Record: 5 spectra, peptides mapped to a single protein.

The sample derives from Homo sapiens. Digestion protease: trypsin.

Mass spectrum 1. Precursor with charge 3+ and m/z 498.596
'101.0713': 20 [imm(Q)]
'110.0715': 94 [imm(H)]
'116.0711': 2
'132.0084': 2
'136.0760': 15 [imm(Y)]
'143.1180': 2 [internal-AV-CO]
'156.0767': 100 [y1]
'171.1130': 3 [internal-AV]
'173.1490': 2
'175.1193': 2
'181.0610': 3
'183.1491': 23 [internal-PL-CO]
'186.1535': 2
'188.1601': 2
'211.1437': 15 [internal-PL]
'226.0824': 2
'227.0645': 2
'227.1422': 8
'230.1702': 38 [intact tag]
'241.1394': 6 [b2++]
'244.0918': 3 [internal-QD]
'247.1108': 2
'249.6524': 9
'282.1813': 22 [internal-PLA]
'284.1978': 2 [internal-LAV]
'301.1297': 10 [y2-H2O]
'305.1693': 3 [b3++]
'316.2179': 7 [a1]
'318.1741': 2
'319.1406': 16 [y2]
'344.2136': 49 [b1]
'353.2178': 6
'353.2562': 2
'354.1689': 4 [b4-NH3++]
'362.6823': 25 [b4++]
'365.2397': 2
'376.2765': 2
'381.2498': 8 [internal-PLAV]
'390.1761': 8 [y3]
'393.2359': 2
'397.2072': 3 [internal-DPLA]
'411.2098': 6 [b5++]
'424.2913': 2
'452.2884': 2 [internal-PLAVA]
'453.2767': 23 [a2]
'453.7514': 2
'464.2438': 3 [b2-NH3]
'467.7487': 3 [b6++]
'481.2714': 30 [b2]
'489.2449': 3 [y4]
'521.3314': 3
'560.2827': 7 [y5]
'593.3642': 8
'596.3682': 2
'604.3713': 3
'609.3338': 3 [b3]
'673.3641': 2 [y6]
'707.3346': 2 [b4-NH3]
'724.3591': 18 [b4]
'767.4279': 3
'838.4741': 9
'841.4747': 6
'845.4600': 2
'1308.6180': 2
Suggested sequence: (+229.16)-NHQDPLAVAYH - very high

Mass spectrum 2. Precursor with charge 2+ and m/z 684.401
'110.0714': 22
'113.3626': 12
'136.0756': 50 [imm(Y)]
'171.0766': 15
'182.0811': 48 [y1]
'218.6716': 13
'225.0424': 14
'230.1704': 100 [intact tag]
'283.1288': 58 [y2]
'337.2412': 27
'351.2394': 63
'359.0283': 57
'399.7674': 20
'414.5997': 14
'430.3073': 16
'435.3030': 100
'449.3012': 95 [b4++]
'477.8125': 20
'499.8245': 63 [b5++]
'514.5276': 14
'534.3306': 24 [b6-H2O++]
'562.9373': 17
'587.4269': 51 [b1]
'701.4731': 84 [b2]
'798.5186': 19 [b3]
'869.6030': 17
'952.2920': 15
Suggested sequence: (+229.16)-K(+229.16)NPVTSTY - very high

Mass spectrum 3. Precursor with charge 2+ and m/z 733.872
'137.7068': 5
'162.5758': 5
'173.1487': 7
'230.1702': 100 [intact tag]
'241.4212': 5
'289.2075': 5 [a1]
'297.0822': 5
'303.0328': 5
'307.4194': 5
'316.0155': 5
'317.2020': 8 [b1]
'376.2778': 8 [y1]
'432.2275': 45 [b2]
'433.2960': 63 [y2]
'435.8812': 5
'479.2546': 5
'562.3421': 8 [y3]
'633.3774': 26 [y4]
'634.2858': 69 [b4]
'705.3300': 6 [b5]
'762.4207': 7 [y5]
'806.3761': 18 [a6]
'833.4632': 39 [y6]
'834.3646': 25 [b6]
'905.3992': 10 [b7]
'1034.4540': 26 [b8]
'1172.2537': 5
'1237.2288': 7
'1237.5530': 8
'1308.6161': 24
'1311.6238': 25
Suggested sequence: (+229.16)-SDSDAEAQ(+0.98)GK(+229.16) - very high

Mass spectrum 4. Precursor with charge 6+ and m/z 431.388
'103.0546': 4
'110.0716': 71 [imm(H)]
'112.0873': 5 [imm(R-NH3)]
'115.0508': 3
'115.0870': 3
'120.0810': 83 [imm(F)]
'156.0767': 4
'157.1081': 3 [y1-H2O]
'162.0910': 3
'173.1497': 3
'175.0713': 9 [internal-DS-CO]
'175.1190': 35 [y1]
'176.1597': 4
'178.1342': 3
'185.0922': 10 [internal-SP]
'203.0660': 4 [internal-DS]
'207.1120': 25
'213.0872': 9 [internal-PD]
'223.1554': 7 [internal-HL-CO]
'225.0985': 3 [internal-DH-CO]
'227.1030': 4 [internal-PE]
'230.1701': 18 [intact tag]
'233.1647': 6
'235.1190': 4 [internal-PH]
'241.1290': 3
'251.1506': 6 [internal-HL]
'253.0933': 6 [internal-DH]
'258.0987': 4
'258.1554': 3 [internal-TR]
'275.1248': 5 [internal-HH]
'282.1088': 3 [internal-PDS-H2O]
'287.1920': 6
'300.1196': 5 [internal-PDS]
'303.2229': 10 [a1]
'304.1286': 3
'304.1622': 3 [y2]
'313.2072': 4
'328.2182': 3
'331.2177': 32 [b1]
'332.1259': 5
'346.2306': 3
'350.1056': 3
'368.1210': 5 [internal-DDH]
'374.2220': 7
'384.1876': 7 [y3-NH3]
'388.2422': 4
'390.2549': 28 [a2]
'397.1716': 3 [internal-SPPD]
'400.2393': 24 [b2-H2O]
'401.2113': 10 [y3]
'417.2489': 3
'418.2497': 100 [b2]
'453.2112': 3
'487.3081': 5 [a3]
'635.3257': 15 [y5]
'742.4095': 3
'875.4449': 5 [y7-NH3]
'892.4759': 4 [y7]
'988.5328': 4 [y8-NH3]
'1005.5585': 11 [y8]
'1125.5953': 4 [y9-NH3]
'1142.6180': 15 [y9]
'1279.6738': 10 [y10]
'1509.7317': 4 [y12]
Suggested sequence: (+229.16)-TSPPDSFLDDHHLTRPHPER - very high

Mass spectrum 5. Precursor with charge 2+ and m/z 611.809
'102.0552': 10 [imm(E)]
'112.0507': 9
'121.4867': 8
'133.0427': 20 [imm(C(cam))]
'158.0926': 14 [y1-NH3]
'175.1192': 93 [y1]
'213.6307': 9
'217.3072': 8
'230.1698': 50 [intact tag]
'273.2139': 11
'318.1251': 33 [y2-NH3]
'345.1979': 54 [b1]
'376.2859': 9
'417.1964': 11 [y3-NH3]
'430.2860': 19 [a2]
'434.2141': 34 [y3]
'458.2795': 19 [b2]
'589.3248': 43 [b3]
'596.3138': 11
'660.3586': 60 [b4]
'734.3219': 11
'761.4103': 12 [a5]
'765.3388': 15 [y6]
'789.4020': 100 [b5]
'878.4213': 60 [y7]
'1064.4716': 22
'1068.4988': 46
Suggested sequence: (+229.16)-DIMAEVC(+57.02)R - very high

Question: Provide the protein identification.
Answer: 5'-AMP-activated protein kinase catalytic subunit alpha-1 (PRKAA1, Q13131).

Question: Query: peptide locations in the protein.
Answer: NHQDPLAVAYH (326-336), TSPPDSFLDDHHLTRPHPER (355-374), DIMAEVCR (419-426), KNPVTSTY (448-455), SDSDAEAQGK (506-515).

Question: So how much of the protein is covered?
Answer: Residues covered: 57; residues in the protein: 559; coverage: 10%.